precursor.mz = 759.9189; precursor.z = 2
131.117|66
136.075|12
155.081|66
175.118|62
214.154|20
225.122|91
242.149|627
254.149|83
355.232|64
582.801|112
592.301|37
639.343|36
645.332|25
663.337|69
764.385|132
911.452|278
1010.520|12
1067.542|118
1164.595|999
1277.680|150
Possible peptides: {"IQLPGVFTASTTQR": "99%"}
Modified residues: none | Explained intensity: 97% | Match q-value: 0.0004 | Measured neutral mass: 1517.823 Da
Labelled peaks:
int. PG	155.081
y1	175.118
a2	214.154
b2-17	225.122
b2	242.149
int. PGV	254.149
b3	355.232
y11(2+)	582.801
y5	592.301
y12(2+)	639.343
y6-18	645.332
y6	663.337
y7	764.385
y8	911.452
y9	1010.520
y10	1067.542
y11	1164.595
y12	1277.680

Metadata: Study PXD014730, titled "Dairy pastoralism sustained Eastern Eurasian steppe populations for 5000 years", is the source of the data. Conditions of this sample: organism: Homo sapiens (ancient); material: dental calculus; extract: demineralized, SP3 protein extraction. Enzymatic digestion was performed using trypsin. Mass spectrometer used: Q Exactive.